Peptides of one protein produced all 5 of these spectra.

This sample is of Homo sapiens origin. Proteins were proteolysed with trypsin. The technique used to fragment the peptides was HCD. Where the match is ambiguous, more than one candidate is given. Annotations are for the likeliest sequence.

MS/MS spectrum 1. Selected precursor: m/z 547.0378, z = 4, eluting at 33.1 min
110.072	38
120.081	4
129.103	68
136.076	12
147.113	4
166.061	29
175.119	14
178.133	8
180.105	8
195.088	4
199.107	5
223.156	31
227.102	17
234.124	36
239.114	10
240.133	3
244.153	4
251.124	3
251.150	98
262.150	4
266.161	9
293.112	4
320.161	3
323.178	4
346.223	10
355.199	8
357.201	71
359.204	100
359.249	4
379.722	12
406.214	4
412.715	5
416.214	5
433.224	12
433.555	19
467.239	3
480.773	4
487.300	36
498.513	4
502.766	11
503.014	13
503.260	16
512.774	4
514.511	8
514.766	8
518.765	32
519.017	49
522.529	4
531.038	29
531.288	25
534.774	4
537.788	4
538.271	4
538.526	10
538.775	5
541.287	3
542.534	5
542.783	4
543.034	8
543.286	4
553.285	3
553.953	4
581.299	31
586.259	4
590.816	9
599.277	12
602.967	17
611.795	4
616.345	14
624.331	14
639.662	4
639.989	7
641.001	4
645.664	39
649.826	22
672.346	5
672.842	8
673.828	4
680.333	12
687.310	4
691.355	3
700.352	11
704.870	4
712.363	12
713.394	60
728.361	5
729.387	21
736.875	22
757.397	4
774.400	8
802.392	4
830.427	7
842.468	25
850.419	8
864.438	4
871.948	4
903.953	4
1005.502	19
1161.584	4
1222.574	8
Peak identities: 110.07 is immonium H | 120.08 is immonium F | 136.08 is immonium Y | 175.12 is y1 | 180.11 is y3++ | 195.09 is int HG | 199.11 is int EP-CO | 223.16 is a2 | 227.10 is int EP | 239.11 is int TH | 244.15 is y4++ | 251.15 is b2 | 262.15 is y2 | 266.16 is int HK | 293.11 is int YE | 320.16 is int GVY | 355.20 is int PEK | 357.20 is y6++ | 359.20 is y3 | 412.72 is y7-H2O++ | 433.56 is y11+++ | 467.24 is y12+++ | 487.30 is y4 | 503.26 is y8++ | 512.77 is b8++ | 518.77 is y17++++ | 519.02 is y17++++ iso1 | 531.04 is precursor-CH4SO++++ | 531.29 is precursor-CH4SO++++ iso1 | 541.29 is b9++ | 542.53 is precursor-H2O++++ | 542.78 is precursor-NH3++++ | 543.03 is precursor-NH3++++ iso1 | 543.29 is precursor-NH3++++ iso2 | 553.95 is y14+++ | 581.30 is y10++ | 590.82 is b10++ | 602.97 is y15+++ | 616.35 is y5 | 645.66 is y16+++ | 649.83 is y11++ | 672.35 is b11++ | 691.36 is y17+++ | 700.35 is y12++ | 713.39 is y6 | 728.36 is b12-NH3++ | 736.88 is b12++ | 830.43 is y14++ | 871.95 is y15-CH4SO++ | 903.95 is y15++ | 1005.50 is y8 | 1161.58 is y10
Top candidate: LHKM(ox)FITHGVYEPEKPSR
Match probability: 99%

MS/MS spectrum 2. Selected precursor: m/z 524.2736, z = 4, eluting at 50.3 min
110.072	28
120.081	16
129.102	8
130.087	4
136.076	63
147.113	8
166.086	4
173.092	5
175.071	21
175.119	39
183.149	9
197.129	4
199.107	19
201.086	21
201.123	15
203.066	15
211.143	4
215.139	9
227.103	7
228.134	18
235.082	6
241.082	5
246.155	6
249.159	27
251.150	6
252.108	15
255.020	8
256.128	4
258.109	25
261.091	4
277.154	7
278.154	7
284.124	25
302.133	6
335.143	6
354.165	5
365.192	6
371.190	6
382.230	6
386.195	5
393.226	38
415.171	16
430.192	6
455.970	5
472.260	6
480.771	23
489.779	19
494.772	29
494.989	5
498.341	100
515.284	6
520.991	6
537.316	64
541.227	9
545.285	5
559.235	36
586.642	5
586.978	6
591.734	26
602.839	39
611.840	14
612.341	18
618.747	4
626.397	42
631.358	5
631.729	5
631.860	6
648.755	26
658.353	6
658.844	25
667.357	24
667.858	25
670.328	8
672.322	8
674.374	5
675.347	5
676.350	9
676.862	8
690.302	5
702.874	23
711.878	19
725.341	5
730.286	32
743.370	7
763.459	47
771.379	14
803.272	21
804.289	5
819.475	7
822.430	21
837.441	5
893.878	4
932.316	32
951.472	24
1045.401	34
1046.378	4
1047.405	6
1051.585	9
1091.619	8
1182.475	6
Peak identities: 110.07 is immonium H | 173.09 is int AE-CO | 175.07 is a2 | 175.12 is y1 | 183.15 is int PI-CO | 201.09 is int AE | 201.12 is int LS | 203.07 is b2 | 211.14 is int PI | 228.13 is int VQ | 258.11 is int QE | 261.09 is int EM | 284.12 is b3-H2O | 302.13 is b3 | 371.19 is int QEI | 382.23 is y6++ | 430.19 is b4 | 480.77 is y8-H2O++ | 489.78 is y8++ | 498.34 is y4 | 537.32 is y9-H2O++ | 541.23 is b5-H2O | 559.24 is b5 | 602.84 is y10-H2O++ | 611.84 is y10++ | 612.34 is y10++ iso1 | 626.40 is y5 | 667.36 is y11-H2O++ | 667.86 is y11-NH3++ | 672.32 is b6 | 676.35 is y11++ | 702.87 is y12-H2O++ | 711.88 is y12++ | 725.34 is b7-H2O | 743.37 is b7 | 763.46 is y6 | 951.47 is b17-H2O++ | 1091.62 is y9
Top candidate: DSVQEIAEMLSQHQPIIR
Match probability: 99%

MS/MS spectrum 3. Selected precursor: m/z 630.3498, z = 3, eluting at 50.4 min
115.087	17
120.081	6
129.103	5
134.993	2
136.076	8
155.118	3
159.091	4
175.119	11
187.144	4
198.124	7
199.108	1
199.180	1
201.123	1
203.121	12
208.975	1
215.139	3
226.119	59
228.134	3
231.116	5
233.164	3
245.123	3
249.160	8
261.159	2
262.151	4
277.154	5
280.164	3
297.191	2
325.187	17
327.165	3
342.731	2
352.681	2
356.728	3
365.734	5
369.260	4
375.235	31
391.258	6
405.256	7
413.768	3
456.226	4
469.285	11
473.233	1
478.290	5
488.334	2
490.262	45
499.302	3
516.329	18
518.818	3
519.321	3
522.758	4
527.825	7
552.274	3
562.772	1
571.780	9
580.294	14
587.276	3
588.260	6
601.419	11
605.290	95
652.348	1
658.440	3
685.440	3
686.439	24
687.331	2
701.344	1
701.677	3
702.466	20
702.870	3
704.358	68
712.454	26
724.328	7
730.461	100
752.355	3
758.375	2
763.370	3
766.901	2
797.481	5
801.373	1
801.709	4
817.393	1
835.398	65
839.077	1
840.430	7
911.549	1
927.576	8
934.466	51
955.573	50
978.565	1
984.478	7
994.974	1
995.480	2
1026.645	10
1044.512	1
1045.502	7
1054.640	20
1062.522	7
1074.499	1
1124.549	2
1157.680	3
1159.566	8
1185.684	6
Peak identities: 120.08 is immonium F | 175.12 is y1 | 187.14 is int LT-CO | 198.12 is int PQ-CO | 199.11 is int TP | 201.12 is int LS | 203.12 is int VM-CO | 215.14 is int LT | 226.12 is int PQ | 228.13 is int QV | 231.12 is int VM | 233.16 is int LF-CO | 245.12 is y2-NH3 | 261.16 is int LF | 262.15 is y2 | 325.19 is int PQV | 327.17 is int TPQ | 352.68 is y6++ | 356.73 is b6-H2O++ | 365.73 is b6++ | 369.26 is b3 | 375.24 is y3 | 405.26 is b7-H2O++ | 456.23 is int PQVM | 469.29 is b8-H2O++ | 473.23 is y4-NH3 | 478.29 is b8++ | 488.33 is a4 | 490.26 is y4 | 499.30 is b4-NH3 | 516.33 is b4 | 518.82 is b9-H2O++ | 519.32 is b9-H2O++ iso1 | 522.76 is y9-H2O++ | 527.83 is b9++ | 571.78 is y10-NH3++ | 580.29 is y10++ | 587.28 is y5-H2O | 588.26 is y5-NH3 | 605.29 is y5 | 687.33 is y6-NH3 | 702.47 is a6 | 704.36 is y6 | 712.45 is b6-H2O | 730.46 is b6 | 817.39 is y7-H2O | 835.40 is y7 | 927.58 is a8 | 934.47 is y8 | 955.57 is b8 | 1026.65 is a9 | 1044.51 is y9-H2O | 1045.50 is y9-NH3 | 1054.64 is b9 | 1062.52 is y9 | 1157.68 is a10 | 1185.68 is b10
Top candidate: RVLFLTPQVMVN(deam)DLSR
Match probability: 99%

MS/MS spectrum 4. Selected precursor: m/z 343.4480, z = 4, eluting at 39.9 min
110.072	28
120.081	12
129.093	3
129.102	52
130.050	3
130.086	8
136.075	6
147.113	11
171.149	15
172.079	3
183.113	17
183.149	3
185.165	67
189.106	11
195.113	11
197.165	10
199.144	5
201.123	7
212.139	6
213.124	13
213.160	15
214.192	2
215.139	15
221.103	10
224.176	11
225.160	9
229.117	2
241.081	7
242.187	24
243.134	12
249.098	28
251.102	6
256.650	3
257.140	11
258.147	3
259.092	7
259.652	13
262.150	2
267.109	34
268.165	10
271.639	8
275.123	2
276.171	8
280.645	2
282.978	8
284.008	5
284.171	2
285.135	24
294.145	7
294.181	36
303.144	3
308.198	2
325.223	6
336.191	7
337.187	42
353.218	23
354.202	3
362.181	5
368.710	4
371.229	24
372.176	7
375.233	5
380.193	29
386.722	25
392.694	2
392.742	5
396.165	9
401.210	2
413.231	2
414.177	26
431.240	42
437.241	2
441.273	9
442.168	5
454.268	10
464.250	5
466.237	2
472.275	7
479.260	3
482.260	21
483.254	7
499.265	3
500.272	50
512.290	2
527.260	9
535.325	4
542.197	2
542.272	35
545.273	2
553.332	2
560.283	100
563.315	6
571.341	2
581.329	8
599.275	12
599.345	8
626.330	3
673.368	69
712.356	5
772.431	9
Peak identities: 110.07 is immonium H | 120.08 is immonium F | 129.10 is y1-H2O | 130.09 is y1-NH3 | 147.11 is y1 | 171.15 is int VV-CO | 185.17 is int VI-CO | 199.14 is int VV | 201.12 is int EV-CO | 213.16 is int VI | 214.19 is a2 | 215.14 is int LE-CO | 224.18 is b2-H2O | 225.16 is b2-NH3 | 229.12 is int EV | 241.08 is int EE-H2O | 242.19 is b2 | 243.13 is int LE | 249.10 is int EH-H2O | 257.14 is int HF-CO | 258.15 is y6+++ | 259.09 is int EE | 267.11 is int EH | 271.64 is y4-H2O++ | 276.17 is y2-H2O | 280.65 is y4++ | 285.14 is int HF | 294.18 is y2 | 337.19 is y5++ | 353.22 is b3-H2O | 354.20 is b3-NH3 | 362.18 is int IEH-H2O | 371.23 is b3 | 372.18 is int LEE | 380.19 is int IEH | 386.72 is y6++ | 396.17 is int EHF-H2O | 413.23 is y3-H2O | 414.18 is int EHF | 431.24 is y3 | 441.27 is int EVVI | 472.28 is a4 | 479.26 is int VIEH | 482.26 is b4-H2O | 500.27 is b4 | 527.26 is int IEHF | 542.27 is y4-H2O | 560.28 is y4 | 571.34 is a5 | 581.33 is b5-H2O | 599.35 is b5 | 673.37 is y5 | 772.43 is y6
Top candidate: KLEEVVIEHFK
Match probability: 99%

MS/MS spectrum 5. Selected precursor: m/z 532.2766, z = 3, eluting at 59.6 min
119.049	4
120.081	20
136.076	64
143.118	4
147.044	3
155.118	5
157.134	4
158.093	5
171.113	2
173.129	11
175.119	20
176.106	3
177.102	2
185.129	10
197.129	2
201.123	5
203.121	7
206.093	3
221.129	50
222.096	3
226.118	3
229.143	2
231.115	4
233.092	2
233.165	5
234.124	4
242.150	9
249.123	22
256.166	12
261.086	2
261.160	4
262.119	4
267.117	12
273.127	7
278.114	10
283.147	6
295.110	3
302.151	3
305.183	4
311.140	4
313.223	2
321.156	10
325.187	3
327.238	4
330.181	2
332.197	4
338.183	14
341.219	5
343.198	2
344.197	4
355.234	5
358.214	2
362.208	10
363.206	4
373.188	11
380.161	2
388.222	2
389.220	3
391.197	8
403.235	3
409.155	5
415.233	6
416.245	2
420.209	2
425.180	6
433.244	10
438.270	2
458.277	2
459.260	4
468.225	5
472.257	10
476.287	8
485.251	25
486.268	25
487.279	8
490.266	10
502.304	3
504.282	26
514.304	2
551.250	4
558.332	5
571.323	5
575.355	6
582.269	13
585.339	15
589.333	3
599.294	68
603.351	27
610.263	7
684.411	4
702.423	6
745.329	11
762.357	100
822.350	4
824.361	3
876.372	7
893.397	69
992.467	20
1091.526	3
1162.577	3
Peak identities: 120.08 is immonium F | 136.08 is immonium Y | 143.12 is int AV-CO | 157.13 is int IA-CO | 158.09 is y1-NH3 | 171.11 is int AV | 175.12 is y1 | 185.13 is int IA | 221.13 is a2 | 231.12 is b2-H2O | 233.17 is int FI-CO | 234.12 is int NF-CO | 242.15 is int AAV | 249.12 is b2 | 256.17 is int IAA | 261.16 is int FI | 262.12 is int NF | 267.12 is int MY-CO | 278.11 is int YN | 283.15 is int FY-CO | 295.11 is int MY | 311.14 is int FY | 321.16 is y2-NH3 | 332.20 is int FIA | 338.18 is y2 | 341.22 is int AAVV | 344.20 is b3-H2O | 355.23 is int IAAV | 362.21 is b3 | 403.24 is int FIAA | 409.16 is int MYN | 415.23 is b4-H2O | 425.18 is int YNF | 433.24 is b4 | 468.23 is y3-NH3 | 476.29 is a5 | 485.25 is y3 | 486.27 is b5-H2O | 504.28 is b5 | 575.36 is a6 | 582.27 is y4-NH3 | 585.34 is b6-H2O | 599.29 is y4 | 603.35 is b6 | 684.41 is b7-H2O | 702.42 is b7 | 745.33 is y5-NH3 | 762.36 is y5 | 876.37 is y6-NH3 | 893.40 is y6 | 992.47 is y7 | 1091.53 is y8 | 1162.58 is y9
Top candidate: TFIAAVVMYNFYR
Match probability: 99%

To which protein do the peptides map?
Fanconi anemia group M protein (FANCM, Q8IYD8).